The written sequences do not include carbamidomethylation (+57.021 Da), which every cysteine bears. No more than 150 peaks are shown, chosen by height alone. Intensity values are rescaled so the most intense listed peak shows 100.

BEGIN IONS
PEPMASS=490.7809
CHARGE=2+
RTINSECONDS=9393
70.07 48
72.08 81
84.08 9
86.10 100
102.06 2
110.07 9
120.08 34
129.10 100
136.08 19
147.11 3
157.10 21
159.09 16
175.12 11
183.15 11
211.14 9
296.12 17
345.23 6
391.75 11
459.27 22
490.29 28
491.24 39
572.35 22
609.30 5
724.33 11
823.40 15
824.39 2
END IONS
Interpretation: [Gln->pyro-Glu]-QSPLLNGIR - high
PTMs: cyclisation to pyroglutamate on the N-terminus
Theoretical neutral mass: 979.5451 Da
Protein match: Probable M18 family aminopeptidase 2 (apeB, Q88M44)
Position in protein: 69-77
Taxon: Pseudomonas putida
Order not shown by the fragments: Q1-S2, G7-I8
Fragment annotation: P immonium 70.07; L/I immonium 86.10; y1 175.12; internal-PL-CO 183.15; internal-PL 211.14; b3 296.12; y3 345.23; y7^2 391.75; y4 459.27; y5 572.35

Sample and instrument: The sample derives from Pseudomonas putida KT2440. Sample conditions: strain: PaW85 (KT2440 isogenic); material: whole cells; genotype: truA deletion; medium: M9 glucose + casamino acids; time: mid-log phase. Peptides were produced with trypsin as the protease. The experiment used LTQ Orbitrap XL as its mass spectrometer.